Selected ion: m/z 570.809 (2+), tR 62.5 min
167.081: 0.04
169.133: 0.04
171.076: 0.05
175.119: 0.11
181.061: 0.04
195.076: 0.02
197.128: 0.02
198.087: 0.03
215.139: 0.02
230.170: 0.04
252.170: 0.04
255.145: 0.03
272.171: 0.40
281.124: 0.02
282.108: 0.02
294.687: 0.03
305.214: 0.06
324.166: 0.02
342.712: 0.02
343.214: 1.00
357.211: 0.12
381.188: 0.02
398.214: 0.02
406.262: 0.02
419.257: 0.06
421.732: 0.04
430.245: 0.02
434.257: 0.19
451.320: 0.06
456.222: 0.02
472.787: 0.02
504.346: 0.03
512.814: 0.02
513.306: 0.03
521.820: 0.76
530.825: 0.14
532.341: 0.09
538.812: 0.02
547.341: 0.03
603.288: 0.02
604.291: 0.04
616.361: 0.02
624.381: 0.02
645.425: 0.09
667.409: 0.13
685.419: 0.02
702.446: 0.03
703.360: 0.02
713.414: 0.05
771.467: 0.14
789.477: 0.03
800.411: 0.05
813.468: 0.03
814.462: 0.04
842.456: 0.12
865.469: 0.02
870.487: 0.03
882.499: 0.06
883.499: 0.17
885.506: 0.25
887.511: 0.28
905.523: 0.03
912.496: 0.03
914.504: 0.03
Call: (+304.21)-NLIGS(+79.97)PR
How sure: very high, 99%
Modifications: a TMTpro tag on the N-terminus and phosphorylation on S5
Formula: C40[13C]7H83N12[15N]2O16P
Theoretical neutral mass: 1139.6025 Da
Backbone bonds with an ion: 6 of 6
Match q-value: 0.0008
Neutral mass: 1139.603 Da
Fragment ions:
167.081: 0.04 [?]
169.133: 0.04 [?]
171.076: 0.05 [?]
175.119: 0.11 [y1]
181.061: 0.04 [?]
195.076: 0.02 [?]
197.128: 0.02 [?]
198.087: 0.03 [?]
215.139: 0.02 [?]
230.170: 0.04 [?]
252.170: 0.04 [?]
255.145: 0.03 [y2-17]
272.171: 0.40 [y2]
281.124: 0.02 [?]
282.108: 0.02 [?]
294.687: 0.03 [?]
305.214: 0.06 [tag ion]
324.166: 0.02 [?]
342.712: 0.02 [?]
343.214: 1.00 [?]
357.211: 0.12 [?]
381.188: 0.02 [?]
398.214: 0.02 [y4-98]
406.262: 0.02 [?]
419.257: 0.06 [b1]
421.732: 0.04 [?]
430.245: 0.02 [?]
434.257: 0.19 [?]
451.320: 0.06 [?]
456.222: 0.02 [?]
472.787: 0.02 [?]
504.346: 0.03 [a2]
512.814: 0.02 [?]
513.306: 0.03 [?]
521.820: 0.76 [prec-98^2]
530.825: 0.14 [?]
532.341: 0.09 [b2]
538.812: 0.02 [?]
547.341: 0.03 [?]
603.288: 0.02 [?]
604.291: 0.04 [?]
616.361: 0.02 [?]
624.381: 0.02 [y6-98]
645.425: 0.09 [b3]
667.409: 0.13 [?]
685.419: 0.02 [b4-17]
702.446: 0.03 [b4]
703.360: 0.02 [?]
713.414: 0.05 [?]
771.467: 0.14 [b5-98]
789.477: 0.03 [?]
800.411: 0.05 [?]
813.468: 0.03 [?]
814.462: 0.04 [?]
842.456: 0.12 [?]
865.469: 0.02 [?]
870.487: 0.03 [?]
882.499: 0.06 [?]
883.499: 0.17 [?]
885.506: 0.25 [?]
887.511: 0.28 [?]
905.523: 0.03 [?]
912.496: 0.03 [?]
914.504: 0.03 [?]

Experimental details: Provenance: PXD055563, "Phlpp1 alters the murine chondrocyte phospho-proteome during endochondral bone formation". The material is from Mus musculus. Sample details: material: chondrocytes; extract: phosphopeptide enriched (Fe-NTA); fraction: 11. Digestion: trypsin. Acquisition was done on Orbitrap Fusion Lumos.